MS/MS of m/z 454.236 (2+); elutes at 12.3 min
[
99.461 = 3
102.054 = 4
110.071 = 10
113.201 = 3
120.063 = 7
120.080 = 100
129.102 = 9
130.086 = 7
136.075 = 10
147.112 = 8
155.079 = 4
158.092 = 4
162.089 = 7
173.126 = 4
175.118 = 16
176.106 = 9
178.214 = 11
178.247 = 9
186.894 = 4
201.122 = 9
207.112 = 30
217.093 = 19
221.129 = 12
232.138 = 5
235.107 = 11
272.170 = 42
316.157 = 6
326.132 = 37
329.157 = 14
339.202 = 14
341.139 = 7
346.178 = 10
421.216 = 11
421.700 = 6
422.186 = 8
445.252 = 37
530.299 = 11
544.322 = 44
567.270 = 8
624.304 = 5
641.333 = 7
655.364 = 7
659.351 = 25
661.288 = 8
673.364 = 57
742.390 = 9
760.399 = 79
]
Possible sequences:
1. FSEVVNGR (firm)
Modifications: none; Chemical formula: C39H62N12O13; Calculated monoisotopic mass: 906.4559 Da; Explained intensity: 58%; Backbone bonds with an ion: 7 of 7; Precursor neutral mass: 906.457 Da; Order taken from the database: none
Assignments: 102.054 is E immonium, 120.080 is F immonium, 158.092 is y1-NH3, 175.118 is y1, 207.112 is a2, 217.093 is b2-H2O, 232.138 is y2, 235.107 is b2, 329.157 is y3-NH3, 346.178 is y3, 445.252 is y4, 544.322 is y5, 655.364 is y6-H2O, 673.364 is y6, 742.390 is y7-H2O, 760.399 is y7

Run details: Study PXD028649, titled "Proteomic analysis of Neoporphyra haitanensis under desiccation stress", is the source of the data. The biological material was derived from Pyropia haitanensis. Recorded for this sample: material: thalli; treatment: desiccation to 5% relative water content. Digest: trypsin. Peptides were fragmented with HCD and the spectra were recorded on Orbitrap Fusion Lumos.